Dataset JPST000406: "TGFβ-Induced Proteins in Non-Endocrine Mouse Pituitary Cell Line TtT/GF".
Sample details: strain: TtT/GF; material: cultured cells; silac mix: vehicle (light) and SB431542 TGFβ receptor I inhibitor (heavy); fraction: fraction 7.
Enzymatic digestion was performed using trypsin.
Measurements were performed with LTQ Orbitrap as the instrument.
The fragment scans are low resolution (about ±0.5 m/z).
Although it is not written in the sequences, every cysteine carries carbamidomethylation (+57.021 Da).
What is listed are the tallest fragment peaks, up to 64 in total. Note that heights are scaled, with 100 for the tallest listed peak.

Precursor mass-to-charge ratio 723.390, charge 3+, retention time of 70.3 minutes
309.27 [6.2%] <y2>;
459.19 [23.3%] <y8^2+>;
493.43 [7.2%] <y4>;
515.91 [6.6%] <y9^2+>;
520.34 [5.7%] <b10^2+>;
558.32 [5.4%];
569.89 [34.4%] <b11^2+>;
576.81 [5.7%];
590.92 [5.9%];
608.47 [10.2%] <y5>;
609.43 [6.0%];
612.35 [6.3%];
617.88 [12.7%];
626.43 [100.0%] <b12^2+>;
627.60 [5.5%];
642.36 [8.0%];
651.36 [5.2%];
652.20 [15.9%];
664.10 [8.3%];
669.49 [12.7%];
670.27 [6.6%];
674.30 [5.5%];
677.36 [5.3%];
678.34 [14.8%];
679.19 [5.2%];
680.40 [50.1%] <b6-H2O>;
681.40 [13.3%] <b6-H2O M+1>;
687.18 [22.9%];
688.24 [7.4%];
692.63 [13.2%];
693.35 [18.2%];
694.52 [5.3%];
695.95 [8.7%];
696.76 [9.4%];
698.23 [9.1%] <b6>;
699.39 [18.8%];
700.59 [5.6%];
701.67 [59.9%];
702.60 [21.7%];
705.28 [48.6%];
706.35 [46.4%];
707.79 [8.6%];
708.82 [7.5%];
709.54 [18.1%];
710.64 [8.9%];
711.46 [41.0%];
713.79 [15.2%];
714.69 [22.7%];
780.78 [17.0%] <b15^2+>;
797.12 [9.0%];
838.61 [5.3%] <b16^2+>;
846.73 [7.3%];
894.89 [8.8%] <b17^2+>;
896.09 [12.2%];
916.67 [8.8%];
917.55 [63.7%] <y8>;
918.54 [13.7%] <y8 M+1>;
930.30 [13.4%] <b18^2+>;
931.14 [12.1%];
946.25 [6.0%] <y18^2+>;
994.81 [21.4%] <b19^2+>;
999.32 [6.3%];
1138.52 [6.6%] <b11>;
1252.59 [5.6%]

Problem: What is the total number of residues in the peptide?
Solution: 20 residues.

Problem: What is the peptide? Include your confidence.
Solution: NYPEGHQAAAVLPVLDLAQR(+6)
Posterior probability: 0.99

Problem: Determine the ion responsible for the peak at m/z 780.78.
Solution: The signal at m/z 780.78 is annotated b15^2+: the first 15 residues (NYPEGHQAAAVLPVL), charge 2+.

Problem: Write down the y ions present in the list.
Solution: y2, y4, y5, y8, y9 and y18.